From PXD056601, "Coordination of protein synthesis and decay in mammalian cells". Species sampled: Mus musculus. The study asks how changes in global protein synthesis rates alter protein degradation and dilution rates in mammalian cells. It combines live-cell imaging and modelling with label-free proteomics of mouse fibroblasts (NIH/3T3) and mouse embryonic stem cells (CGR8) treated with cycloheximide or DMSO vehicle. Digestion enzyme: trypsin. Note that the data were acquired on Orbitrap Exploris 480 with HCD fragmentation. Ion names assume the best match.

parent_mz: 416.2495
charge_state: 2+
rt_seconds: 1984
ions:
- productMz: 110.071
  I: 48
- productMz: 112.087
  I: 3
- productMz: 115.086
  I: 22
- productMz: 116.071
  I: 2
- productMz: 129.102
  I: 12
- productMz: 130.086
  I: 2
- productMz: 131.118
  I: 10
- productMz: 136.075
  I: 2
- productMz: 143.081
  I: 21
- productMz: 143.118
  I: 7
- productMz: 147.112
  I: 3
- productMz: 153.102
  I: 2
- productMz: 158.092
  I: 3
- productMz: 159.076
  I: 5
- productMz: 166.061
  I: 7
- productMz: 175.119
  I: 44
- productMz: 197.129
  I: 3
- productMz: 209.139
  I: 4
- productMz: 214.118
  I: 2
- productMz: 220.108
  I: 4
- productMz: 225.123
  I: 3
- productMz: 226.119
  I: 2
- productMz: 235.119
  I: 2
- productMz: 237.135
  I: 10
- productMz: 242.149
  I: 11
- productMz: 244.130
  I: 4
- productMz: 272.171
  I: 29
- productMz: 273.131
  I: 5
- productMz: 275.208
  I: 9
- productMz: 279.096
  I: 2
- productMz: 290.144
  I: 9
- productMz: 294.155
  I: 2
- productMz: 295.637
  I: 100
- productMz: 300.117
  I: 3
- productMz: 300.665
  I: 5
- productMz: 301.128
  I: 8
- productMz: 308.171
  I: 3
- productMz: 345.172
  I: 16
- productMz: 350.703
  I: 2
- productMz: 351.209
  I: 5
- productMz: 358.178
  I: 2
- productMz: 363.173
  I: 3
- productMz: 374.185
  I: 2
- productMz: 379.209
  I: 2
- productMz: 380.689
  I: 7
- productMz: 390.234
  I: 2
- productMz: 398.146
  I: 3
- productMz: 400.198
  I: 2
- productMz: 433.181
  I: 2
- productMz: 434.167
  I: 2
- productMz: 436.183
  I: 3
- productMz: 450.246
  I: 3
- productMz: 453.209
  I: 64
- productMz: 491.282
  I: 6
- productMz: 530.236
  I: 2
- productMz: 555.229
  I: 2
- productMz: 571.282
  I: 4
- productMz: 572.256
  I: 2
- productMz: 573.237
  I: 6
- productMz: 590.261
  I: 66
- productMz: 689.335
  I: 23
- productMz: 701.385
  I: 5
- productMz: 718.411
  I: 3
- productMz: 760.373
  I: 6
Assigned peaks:
147.112 y1
275.208 y2
390.234 y3
491.282 y4
718.411 y6
242.149 b2
129.102 y1-H2O
130.086 y1-NH3
701.385 y6-NH3
350.703 y6-H2O²⁺
225.123 b2-NH3
Best candidate: LQVTDKK [90%]
PTMs: none
Chemical formula: C36H66N10O12
Mass error: -2.1 ppm
Matched intensity: 9%
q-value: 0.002
Protein's organism: Mus musculus
Measured neutral mass: 830.484 Da
Likely co-fragmented peptide: AAVHYDR [z=2] - b2 143.081, y1 175.119, y2 290.144, b4 379.209, y3 453.209, y5 689.335, y6 760.373